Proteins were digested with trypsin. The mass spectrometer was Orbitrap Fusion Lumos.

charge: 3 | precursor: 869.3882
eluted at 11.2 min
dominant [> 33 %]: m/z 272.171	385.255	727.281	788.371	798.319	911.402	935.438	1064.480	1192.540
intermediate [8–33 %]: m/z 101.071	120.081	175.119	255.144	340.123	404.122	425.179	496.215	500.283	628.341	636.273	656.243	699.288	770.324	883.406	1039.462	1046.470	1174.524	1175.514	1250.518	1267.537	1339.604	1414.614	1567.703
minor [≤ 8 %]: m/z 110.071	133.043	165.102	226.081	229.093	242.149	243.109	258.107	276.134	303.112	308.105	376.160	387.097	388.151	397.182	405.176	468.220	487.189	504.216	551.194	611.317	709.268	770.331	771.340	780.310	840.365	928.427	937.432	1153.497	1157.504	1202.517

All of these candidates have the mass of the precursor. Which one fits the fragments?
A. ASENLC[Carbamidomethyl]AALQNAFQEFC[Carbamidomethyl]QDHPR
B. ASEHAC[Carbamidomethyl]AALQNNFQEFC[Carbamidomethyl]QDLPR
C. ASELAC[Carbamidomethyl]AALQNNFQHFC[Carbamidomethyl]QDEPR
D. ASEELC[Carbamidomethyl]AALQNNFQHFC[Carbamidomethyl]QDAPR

It is B, ASEHAC[Carbamidomethyl]AALQNNFQEFC[Carbamidomethyl]QDLPR.

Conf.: 99%
Peak identities:
175.12  y1
272.17  y2
385.26  y3
500.28  y4
628.34  y5
788.37  y6
935.44  y7
468.22  y7(2+)
1064.48  y8
1192.54  y9
1339.60  y10
1567.70  y12
425.18  b4
496.22  b5
656.24  b6
727.28  b7
798.32  b8
911.40  b9
1039.46  b10
1153.50  b11
1267.54  b12
1414.61  b13
255.14  y2-17
611.32  y5-17
771.34  y6-17
1046.47  y8-18
1174.52  y9-18
1175.51  y9-17
709.27  b7-18
780.31  b8-18
1250.52  b12-17
397.18  a4
699.29  a7
770.32  a8
883.41  a9
229.09  int NN
242.15  int LQ
243.11  int QN
258.11  int QE
276.13  int FQ
303.11  int AC[Carbamidomethyl]A
308.11  int FC[Carbamidomethyl]
376.16  int NNF
404.12  int C[Carbamidomethyl]QD
405.18  int FQE
504.22  int QNNF
551.19  int FC[Carbamidomethyl]QD
101.07  imm Q
110.07  imm H
120.08  imm F
133.04  imm C(cam)